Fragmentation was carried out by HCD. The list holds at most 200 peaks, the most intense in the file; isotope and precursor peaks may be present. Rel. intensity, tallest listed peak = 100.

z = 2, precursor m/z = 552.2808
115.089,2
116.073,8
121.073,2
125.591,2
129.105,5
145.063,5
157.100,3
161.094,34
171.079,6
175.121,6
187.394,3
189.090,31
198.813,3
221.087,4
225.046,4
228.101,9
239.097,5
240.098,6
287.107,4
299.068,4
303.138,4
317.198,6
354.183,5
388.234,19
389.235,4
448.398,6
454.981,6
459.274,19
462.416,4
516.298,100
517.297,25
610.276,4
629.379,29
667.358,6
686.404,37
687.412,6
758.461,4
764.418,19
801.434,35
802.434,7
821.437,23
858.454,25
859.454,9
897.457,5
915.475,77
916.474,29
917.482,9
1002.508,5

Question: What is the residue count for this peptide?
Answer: Residues: 13.

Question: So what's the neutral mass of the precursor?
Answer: First m/z − 1.00728, then × 2: 1102.547 Da.

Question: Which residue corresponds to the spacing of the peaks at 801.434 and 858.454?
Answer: The two peaks differ by 57.020; this matches glycine (G), residue mass 57.021.

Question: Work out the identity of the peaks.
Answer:
ion	m/z
y1	175.121
y3	317.198
y4	388.234
y5	459.274
y6	516.298
y7	629.379
y8	686.404
y9	801.434
y10	858.454
y11	915.475
y12	1002.508
b2	189.090
b4	303.138
b2-H2O	171.079
b3-H2O	228.101
a2	161.094
internal SG	145.063
y4 iso1	389.235
y6 iso1	517.297
y8 iso1	687.412
y9 iso1	802.434
y10 iso1	859.454
y11 iso1	916.474
y11 iso2	917.482

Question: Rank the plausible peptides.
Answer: TSGGN[Deamidated]GLGAAAAR [very high]

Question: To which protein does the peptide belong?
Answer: Ubiquitin carboxyl-terminal hydrolase MINDY-2 (MINDY2, Q8NBR6), residues 48 to 60.

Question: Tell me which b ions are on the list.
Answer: b2 and b4.

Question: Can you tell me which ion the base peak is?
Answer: The peak at m/z 516.298 is assigned to y6, which represents the last 6 residues (GAAAAR), charge 1+.